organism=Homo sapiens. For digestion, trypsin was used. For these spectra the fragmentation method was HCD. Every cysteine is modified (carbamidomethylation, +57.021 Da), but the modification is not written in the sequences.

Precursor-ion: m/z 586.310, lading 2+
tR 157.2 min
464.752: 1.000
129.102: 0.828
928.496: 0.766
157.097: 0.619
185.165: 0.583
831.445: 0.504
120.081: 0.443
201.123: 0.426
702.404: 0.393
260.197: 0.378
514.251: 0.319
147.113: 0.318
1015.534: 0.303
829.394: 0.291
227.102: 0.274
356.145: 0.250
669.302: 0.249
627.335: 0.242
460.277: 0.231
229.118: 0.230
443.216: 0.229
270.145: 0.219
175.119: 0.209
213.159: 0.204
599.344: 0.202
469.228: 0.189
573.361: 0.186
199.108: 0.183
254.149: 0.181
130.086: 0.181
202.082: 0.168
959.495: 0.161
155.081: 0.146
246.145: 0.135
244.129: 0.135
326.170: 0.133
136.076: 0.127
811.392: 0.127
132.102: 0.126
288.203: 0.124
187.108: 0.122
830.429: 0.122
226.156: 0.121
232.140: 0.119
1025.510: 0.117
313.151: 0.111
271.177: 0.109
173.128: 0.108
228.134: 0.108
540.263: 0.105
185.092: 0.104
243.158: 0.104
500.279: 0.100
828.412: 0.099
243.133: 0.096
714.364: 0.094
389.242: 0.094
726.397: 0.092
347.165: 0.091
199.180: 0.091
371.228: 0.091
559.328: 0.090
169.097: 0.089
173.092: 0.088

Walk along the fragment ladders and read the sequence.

The 2+ precursor at m/z 586.310 corresponds to a neutral mass of 1170.605 Da.

The y series is read from the C-terminus and starts from water plus a proton (19.018):
y1 147.113: +128.095 = K
y2 260.197: +113.084 = L/I
y3 389.242: +129.045 = E
y4 460.277: +71.035 = A
y5 573.361: +113.084 = L/I
y6 702.404: +129.043 = E
y7 831.445: +129.041 = E
y8 928.496: +97.051 = P
y9 1015.534: +87.038 = S
Delta (MH+ - last y): 156.08 = possibly G + V

b ions, from the N-terminus, starting at a proton (1.007):
b(n) 157.097: +156.090 = possibly R, or G + V
b(n) 244.129: +87.032 = S
b(n) 1025.510: +781.381 = unidentified residues
Between the last b ion and the whole peptide (MH+ - H2O): 128.09 = K

From these steps alone: <gap 156.090>SPEELAELK. Leu and Ile weigh the same, so both are written L.

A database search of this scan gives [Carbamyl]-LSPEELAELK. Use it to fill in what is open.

[Carbamyl]-L weighs 156.090, for the gap of 156.090.
Total: 1170.613 Da calculated, 1170.605 Da from the precursor.

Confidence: 99%
Peak labels:
129.102	a1
130.086	y1-NH3
147.113	y1
157.097	b1
185.092	internal SP
199.108	internal PE-CO
227.102	internal PE
243.133	internal EL
244.129	b2
260.197	y2
356.145	internal PEE
371.228	y3-H2O
389.242	y3
443.216	internal EELA
460.277	y4
464.752	y8++
469.228	internal PEEL
540.263	internal PEELA
573.361	y5
702.404	y6
831.445	y7
928.496	y8
1015.534	y9
1025.510	b9